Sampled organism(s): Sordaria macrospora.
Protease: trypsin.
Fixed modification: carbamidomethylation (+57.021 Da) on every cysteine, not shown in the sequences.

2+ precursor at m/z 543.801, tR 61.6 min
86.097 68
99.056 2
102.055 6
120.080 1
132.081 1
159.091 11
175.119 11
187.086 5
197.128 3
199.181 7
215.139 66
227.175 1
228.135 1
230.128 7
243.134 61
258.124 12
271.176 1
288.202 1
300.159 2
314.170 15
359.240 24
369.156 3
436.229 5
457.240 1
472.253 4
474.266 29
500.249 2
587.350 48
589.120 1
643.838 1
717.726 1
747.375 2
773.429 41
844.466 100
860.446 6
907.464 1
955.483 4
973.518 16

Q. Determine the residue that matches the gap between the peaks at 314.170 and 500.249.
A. The spacing of 186.079 matches tryptophan (W), whose residue mass is 186.079.

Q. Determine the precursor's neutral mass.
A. 1085.587 Da, where the mass equals 2 times (m/z − 1.00728).

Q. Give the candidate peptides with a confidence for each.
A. LEAWIDAIR (99%)

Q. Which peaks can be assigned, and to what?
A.
imm(L/I): 86.097
imm(E): 102.055
imm(W): 159.091
y1: 175.119
a2: 215.139
int(AW-CO): 230.128
b2: 243.134
int(AW): 258.124
y2-NH3: 271.176
y2: 288.202
b3: 314.170
y3: 359.240
y4-NH3: 457.240
a4: 472.253
y4: 474.266
b4: 500.249
y5: 587.350
y6: 773.429
y7: 844.466

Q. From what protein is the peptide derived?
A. protein disulfide-isomerase (SMACR_01494, A0A8S8ZG83), residues 429 to 437.

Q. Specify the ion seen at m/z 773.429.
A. Assignment for m/z 773.429: y6, i.e. the last 6 residues (WIDAIR), charge 1+.